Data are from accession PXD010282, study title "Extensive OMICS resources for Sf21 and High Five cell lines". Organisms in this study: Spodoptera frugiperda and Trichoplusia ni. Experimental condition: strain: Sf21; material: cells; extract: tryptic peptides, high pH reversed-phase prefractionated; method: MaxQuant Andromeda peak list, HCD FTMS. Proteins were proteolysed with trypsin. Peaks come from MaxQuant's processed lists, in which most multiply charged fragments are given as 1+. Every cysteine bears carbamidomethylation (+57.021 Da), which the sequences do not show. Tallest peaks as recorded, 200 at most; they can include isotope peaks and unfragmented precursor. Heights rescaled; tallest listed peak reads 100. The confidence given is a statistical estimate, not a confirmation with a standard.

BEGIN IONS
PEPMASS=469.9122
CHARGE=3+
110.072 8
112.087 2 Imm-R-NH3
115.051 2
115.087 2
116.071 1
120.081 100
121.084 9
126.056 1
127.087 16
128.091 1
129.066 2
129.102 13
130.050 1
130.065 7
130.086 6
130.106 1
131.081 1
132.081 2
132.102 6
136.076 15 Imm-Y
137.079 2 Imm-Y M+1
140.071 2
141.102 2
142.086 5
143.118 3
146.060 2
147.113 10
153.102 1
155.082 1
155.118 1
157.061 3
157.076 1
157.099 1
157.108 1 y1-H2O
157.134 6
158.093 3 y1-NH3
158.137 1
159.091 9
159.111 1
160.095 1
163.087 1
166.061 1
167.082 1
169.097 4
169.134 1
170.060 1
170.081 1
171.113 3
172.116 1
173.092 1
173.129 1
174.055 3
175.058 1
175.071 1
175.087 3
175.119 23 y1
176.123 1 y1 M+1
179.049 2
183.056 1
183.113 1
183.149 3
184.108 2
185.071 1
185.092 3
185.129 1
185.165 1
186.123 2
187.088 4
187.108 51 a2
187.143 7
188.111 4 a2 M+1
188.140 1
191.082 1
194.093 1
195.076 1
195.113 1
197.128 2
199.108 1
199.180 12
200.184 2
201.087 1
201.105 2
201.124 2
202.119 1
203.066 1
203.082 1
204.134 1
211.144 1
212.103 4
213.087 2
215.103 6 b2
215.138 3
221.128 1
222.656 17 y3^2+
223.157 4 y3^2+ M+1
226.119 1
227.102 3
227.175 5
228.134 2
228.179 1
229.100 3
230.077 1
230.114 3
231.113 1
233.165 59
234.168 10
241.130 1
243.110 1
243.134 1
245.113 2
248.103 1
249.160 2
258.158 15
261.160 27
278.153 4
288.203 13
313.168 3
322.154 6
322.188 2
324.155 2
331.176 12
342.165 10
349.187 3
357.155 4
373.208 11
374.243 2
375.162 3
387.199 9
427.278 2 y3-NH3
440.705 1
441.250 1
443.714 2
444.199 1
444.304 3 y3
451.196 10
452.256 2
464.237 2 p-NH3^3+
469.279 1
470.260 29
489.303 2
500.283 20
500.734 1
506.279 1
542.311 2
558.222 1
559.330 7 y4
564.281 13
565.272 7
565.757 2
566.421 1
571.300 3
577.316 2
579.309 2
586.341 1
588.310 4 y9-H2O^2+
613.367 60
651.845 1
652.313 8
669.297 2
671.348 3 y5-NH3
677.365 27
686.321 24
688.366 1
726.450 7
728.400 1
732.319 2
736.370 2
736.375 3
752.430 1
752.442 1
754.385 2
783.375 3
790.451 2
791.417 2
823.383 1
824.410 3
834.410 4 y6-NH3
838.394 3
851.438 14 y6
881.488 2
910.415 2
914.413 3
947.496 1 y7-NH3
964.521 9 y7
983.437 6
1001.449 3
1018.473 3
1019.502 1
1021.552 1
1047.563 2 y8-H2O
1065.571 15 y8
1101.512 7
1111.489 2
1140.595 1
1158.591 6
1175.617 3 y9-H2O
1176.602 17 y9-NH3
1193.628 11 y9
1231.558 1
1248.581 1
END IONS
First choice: DVQTLYEDIRR (prob. 99%)
Elemental formula: C60H98N18O21; Bonds covered: 7 of 10; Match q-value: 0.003; Precursor neutral mass: 1406.715 Da; Order taken from the database: D1-V2, Y6-E7, I9-R10